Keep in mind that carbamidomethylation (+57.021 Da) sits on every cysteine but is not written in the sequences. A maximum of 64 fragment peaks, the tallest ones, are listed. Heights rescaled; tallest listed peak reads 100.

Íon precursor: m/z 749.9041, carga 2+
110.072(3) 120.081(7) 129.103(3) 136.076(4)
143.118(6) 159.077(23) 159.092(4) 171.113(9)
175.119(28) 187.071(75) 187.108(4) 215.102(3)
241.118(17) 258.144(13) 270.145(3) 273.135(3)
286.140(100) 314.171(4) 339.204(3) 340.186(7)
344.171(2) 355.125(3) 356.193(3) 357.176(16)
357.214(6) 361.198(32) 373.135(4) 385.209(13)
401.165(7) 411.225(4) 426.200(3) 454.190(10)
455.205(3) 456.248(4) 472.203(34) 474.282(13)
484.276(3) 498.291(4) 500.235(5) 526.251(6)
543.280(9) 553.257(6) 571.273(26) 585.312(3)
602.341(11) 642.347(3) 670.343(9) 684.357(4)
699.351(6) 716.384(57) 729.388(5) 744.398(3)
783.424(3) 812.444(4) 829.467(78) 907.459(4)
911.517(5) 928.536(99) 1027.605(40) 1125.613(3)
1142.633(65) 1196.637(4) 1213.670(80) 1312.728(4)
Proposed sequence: DAVADVVLNQLWR
Match probability: 0.99
Mods: none | Molecular formula: C67H107N19O20 | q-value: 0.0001 | Protein: DNA gyrase subunit A (gyrA, A0ABX6ED46) | Residues whose order the peaks leave open: D1-A2
Interpreted peaks:
  143.118 AV-CO internal
  159.077 a2
  159.092 Imm-W
  171.113 AV internal
  175.119 y1
  187.071 b2
  187.108 DV-CO internal
  215.102 DV internal
  258.144 a3
  286.140 b3
  314.171 DVV internal
  344.171 y2-NH3
  356.193 LNQ internal
  357.176 b4
  361.198 y2
  385.209 VADV internal
  454.190 b5-H2O
  472.203 b5
  474.282 y3
  543.280 a6
  553.257 b6-H2O
  571.273 b6
  585.312 y4-NH3
  602.341 y4
  642.347 a7
  670.343 b7
  699.351 y5-NH3
  716.384 y5
  783.424 b8
  812.444 y6-NH3
  829.467 y6
  911.517 y7-NH3
  928.536 y7
  1027.605 y8
  1125.613 y9-NH3
  1142.633 y9
  1196.637 y10-NH3
  1213.670 y10
  1312.728 y11

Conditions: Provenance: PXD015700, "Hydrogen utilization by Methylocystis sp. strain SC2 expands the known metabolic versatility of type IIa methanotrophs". The material is from Methylocystis hydrogenophila. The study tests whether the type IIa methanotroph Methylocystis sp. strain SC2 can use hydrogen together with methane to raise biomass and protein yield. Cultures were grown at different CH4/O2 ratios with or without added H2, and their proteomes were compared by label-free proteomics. The sample: strain: SC2; material: cells. Protein cleavage by trypsin. Recorded on Q Exactive.